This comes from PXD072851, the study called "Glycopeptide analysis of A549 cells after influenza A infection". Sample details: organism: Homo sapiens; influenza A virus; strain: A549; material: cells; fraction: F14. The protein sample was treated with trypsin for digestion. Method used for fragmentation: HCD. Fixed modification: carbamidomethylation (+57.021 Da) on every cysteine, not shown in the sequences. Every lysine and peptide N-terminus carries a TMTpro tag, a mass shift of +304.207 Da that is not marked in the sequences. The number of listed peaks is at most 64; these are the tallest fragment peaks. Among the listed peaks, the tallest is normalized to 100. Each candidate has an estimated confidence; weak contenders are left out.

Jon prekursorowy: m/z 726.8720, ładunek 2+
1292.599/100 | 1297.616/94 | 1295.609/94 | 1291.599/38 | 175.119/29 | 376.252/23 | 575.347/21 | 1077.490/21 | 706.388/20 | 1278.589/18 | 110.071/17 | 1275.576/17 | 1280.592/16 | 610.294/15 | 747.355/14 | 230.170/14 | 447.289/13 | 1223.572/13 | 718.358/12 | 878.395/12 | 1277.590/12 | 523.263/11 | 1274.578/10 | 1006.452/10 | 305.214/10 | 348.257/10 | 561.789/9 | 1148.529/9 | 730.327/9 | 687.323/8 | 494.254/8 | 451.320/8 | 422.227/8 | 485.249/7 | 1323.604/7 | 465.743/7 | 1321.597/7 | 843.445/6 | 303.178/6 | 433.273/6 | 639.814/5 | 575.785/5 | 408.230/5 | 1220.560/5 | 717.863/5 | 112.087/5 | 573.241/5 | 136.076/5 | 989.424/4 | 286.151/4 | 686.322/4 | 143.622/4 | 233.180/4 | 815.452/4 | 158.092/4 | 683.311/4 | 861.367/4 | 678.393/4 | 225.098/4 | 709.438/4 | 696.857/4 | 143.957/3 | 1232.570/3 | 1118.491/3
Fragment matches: imm H at 110.071; imm R-NH3 at 112.087; imm Y at 136.076; y1-NH3 at 158.092; y1 at 175.119; y2-NH3 at 286.151; y2 at 303.178; whole tag at 305.214; a1 at 348.257; b1 at 376.252; b5++ at 422.227; b2 at 447.289; b6++ at 465.743; b7-H2O++ at 485.249; b7++ at 494.254; y4 at 523.263; b3 at 575.347; b8++ at 575.785; y5 at 610.294; b9++ at 639.814; a4 at 678.393; b4 at 706.388; p-H2O++ at 717.863; p-NH3++ at 718.358; y6-NH3 at 730.327; y6 at 747.355; a5 at 815.452; b5 at 843.445; y7-NH3 at 861.367; y7 at 878.395; y8-NH3 at 989.424; y8 at 1006.452; y9 at 1077.490
Best match: AAQMHSGYQR
Match confidence: 99%
Mods: only the fixed ones | Formula: C55[13C]7H98N18[15N]2O18S | Calculated monoisotopic mass: 1451.7264 Da | Mass error: +2.1 ppm | Share of listed intensity explained: 39% | Bonds covered: 9 of 9 | Neutral mass: 1451.729 Da